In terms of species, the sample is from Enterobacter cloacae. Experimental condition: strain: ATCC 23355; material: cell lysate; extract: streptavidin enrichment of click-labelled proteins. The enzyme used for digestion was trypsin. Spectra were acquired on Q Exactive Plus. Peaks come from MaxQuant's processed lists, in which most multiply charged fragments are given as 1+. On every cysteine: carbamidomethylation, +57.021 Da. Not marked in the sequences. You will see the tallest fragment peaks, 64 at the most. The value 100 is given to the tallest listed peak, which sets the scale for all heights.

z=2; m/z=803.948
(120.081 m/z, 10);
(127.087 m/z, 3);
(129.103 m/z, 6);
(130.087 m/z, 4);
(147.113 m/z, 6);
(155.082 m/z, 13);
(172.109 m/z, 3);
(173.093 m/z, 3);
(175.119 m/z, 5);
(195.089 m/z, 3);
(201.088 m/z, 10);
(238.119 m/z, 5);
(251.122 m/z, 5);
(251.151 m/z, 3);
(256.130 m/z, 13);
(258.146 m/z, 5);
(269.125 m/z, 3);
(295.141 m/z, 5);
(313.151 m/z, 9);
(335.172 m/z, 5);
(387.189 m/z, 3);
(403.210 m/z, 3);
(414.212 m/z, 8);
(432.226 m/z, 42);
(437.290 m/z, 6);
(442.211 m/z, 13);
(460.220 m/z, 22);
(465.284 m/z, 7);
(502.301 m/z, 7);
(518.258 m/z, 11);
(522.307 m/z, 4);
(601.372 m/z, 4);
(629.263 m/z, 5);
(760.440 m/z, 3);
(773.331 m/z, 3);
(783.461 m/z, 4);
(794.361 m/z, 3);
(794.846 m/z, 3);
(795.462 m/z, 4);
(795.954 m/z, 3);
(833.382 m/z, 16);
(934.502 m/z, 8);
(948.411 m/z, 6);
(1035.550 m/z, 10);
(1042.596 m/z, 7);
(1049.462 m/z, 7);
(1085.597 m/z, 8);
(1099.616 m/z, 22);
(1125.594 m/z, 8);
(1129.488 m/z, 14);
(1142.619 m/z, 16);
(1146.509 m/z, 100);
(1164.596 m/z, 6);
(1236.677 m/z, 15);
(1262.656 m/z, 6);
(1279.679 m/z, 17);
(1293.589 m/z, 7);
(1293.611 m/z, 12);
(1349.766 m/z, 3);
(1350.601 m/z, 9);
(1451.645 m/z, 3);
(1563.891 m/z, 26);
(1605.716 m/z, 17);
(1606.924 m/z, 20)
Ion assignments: 175.119 y1 +R; 760.440 y6; 1085.597 y9 +PLD; 1142.619 y10 +G; 1279.679 y11 +H; 465.284 b4; 522.307 b5 +G; 1125.594 y10-NH3; 1262.656 y11-NH3; 437.290 a4
Best match: LTLHGPLDEATLK[Carbamyl]R
Estimated confidence: 35%
Other candidates: none of these, 65%